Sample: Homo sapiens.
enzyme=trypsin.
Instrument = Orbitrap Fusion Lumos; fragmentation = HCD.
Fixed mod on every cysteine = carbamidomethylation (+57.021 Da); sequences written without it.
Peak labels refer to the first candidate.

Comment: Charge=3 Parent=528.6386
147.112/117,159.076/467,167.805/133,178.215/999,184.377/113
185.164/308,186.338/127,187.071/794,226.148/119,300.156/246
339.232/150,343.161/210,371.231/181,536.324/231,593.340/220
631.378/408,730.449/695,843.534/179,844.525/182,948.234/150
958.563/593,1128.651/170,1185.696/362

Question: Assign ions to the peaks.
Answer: 147.11 = y1, 631.38 = y4, 730.45 = y5, 843.53 = y6, 958.56 = y7, 536.32 = y8++, 1128.65 = y9, 1185.70 = y10, 593.34 = y10++, 187.07 = b2, 300.16 = b3, 371.23 = y3-H2O, 159.08 = a2, 343.16 = int GGLD

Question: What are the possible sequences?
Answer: GELVGGLDIVK(gg)ELK
Match probability: 0.99

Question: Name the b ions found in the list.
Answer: b2 and b3.

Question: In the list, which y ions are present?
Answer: y1, y4, y5, y6, y7, y8, y9 and y10.

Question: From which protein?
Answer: Glutaredoxin-3 (GLRX3, O76003), residues 309 to 322.